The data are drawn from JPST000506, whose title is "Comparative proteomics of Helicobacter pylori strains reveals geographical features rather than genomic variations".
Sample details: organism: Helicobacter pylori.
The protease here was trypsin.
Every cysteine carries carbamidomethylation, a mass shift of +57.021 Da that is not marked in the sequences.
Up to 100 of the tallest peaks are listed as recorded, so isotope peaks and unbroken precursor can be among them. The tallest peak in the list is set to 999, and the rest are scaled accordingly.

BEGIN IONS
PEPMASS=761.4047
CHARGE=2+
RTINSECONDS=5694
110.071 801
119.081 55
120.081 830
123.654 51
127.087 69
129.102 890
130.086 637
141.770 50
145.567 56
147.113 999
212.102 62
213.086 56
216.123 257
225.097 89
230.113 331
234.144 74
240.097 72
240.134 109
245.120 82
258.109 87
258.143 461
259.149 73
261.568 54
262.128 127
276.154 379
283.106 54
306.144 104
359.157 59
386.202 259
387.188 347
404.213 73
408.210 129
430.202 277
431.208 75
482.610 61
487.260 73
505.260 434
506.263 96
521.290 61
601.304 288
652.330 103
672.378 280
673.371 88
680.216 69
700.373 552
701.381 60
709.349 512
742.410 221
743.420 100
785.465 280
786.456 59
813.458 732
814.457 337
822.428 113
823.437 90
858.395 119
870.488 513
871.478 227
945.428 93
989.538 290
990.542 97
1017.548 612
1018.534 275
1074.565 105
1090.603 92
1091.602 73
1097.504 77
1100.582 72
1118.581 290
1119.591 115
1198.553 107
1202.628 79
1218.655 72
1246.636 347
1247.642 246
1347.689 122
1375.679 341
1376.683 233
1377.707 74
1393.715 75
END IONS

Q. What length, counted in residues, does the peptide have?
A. 13 amino acid residues.

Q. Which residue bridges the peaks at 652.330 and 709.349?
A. A difference of 57.019 is observed; it matches glycine (G), residue mass 57.021.

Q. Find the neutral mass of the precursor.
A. Take the m/z, subtract 1.00728, multiply what remains by 2, and you get 1520.795 Da.

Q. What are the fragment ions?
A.
y_1 +K 147.113
y_2 +E 276.154
y_3 +Q 404.213
y_4 +T 505.260
y_5 +F 652.330
y_6 +G 709.349
y_7 +L 822.428
b_4 487.260
b_5 +N 601.304
b_6 +V 700.373
b_7 +L 813.458
b_8 +G 870.488
b_9 +F 1017.548
b_10 +T 1118.581
b_11 +Q 1246.636
b_12 +E 1375.679
y_1-H2O 129.102
y_1-NH3 130.086
y_2-H2O 258.143
y_3-H2O 386.202
y_3-NH3 387.188
y_9-NH3 1018.534
y_12-H2O 1347.689
b_10-H2O 1100.582
a_6 672.378
a_7 785.465
a_10 1090.603
a_11 1218.655
internal-TQ-H2O 212.102
internal-TQ 230.113
internal-QE-H2O 240.097
internal-QE 258.109
internal-GFT 306.144
internal-TQE 359.157
imm(F) 120.081
y_2-H2O isotope 259.149
y_4 isotope 506.263
b_6 isotope 701.381
b_7 isotope 814.457
y_7 isotope 823.437
a_10 isotope 1091.602
b_10 isotope 1119.591
b_11 isotope 1247.642
b_12 isotope 1376.683

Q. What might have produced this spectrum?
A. RTTQNVLGFTQEK - 0.99

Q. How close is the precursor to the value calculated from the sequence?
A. A theoretical m/z of 761.4046 puts the error at +0.1 ppm.

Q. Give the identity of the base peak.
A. At m/z 147.113: y_1, corresponding to the last residue (K), charge 1+.

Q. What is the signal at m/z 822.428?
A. That peak, m/z 822.428, is y_7: the last 7 residues (LGFTQEK), charge 1+.